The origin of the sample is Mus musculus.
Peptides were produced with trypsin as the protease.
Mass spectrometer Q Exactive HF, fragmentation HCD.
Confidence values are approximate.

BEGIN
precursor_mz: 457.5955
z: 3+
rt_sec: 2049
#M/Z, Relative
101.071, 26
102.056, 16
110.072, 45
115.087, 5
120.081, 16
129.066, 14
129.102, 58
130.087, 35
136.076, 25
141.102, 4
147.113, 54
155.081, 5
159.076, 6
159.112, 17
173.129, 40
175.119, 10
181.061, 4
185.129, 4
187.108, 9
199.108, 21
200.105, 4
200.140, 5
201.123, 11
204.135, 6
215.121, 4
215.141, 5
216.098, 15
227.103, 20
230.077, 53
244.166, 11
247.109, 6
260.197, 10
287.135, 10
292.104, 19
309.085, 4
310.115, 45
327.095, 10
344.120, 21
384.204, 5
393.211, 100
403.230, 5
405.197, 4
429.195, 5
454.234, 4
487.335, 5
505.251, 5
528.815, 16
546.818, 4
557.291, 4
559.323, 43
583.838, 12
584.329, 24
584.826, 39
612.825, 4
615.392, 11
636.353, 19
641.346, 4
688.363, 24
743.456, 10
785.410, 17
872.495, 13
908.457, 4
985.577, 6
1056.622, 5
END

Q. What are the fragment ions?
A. 147.11 y1 +K, 260.20 y2 +I, 487.34 y4 +AR, 615.39 y5 +Q, 743.46 y6 +Q, 872.50 y7 +E, 985.58 y8 +L, 1056.62 y9 +A, 528.82 y9(2+), 636.35 y11(2+) +SQ, 187.11 b2 +VS, 129.10 y1-H2O, 130.09 y1-NH3, 200.14 y3-NH3(2+), 583.84 y10-H2O(2+), 584.33 y10-NH3(2+), 159.11 a2, 287.14 internal SQA, 101.07 imm Q, 102.06 imm E

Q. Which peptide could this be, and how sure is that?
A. VSQALEQQARIK (0.99)

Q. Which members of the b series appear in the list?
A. b2.

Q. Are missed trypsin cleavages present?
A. The number of missed sites is 1: after R10.

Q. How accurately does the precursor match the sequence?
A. Computed m/z 457.5965, giving -2.3 ppm error.

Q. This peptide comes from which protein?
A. Bone marrow stromal antigen 2 (Bst2, Q8R2Q8), residues 111 to 122.